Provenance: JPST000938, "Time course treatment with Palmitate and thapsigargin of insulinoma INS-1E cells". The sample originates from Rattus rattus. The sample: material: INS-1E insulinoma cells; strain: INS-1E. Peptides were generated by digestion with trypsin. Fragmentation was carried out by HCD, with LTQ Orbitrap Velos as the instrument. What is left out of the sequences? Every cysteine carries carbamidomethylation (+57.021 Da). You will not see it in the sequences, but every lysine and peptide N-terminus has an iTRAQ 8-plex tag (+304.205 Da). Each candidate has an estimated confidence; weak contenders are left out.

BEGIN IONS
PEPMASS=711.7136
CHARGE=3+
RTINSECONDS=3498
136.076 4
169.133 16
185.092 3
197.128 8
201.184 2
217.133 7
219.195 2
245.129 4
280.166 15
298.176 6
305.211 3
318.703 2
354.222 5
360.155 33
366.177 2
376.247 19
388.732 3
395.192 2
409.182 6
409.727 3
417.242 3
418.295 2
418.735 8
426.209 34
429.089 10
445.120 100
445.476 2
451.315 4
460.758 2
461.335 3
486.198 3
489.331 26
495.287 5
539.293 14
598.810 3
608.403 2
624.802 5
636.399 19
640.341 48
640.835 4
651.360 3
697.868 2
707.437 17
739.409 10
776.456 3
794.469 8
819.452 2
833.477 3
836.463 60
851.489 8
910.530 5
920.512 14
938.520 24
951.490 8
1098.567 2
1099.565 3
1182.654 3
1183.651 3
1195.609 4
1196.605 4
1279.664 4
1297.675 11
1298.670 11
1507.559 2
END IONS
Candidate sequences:
#1 AIFASGSPFDPVTLPD[Dehydrated]GR, fairly high, 85%
#2 other, very low, 15%
Formula: C91[13C]7H149N24[15N]O28
Precursor error: -0.9 ppm
Matched intensity: 73%
Bond coverage: 14 of 17
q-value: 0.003
Measured neutral mass: 2132.119 Da
Order taken from the database: P15-R18
Annotation: 426.209 -> y4, 539.293 -> y5 +L, 640.341 -> y6 +T, 739.409 -> y7 +V, 836.463 -> y8 +P, 418.735 -> y8^2+, 951.490 -> y9 +D, 1098.567 -> y10 +F, 1195.609 -> y11 +P, 376.247 -> b1 +A, 489.331 -> b2 +I, 636.399 -> b3 +F, 707.437 -> b4 +A, 794.469 -> b5 +S, 851.489 -> b6 +G, 938.520 -> b7 +S, 1182.654 -> b9 +PF, 1297.675 -> b10 +D, 409.182 -> y4-17, 409.727 -> y8-18^2+, 776.456 -> b5-18, 833.477 -> b6-18, 920.512 -> b7-18, 1279.664 -> b10-18, 461.335 -> a2, 608.403 -> a3, 910.530 -> a7, 169.133 -> PV-28 internal, 185.092 -> SP internal, 197.128 -> PV internal, 217.133 -> PF-28 internal, 245.129 -> PF internal, 280.166 -> PVT-18 internal, 298.176 -> PVT internal, 360.155 -> PFD internal, 305.211 -> intact tag, 1183.651 -> b9 M+1, 1196.605 -> y11 M+1, 1298.670 -> b10 M+1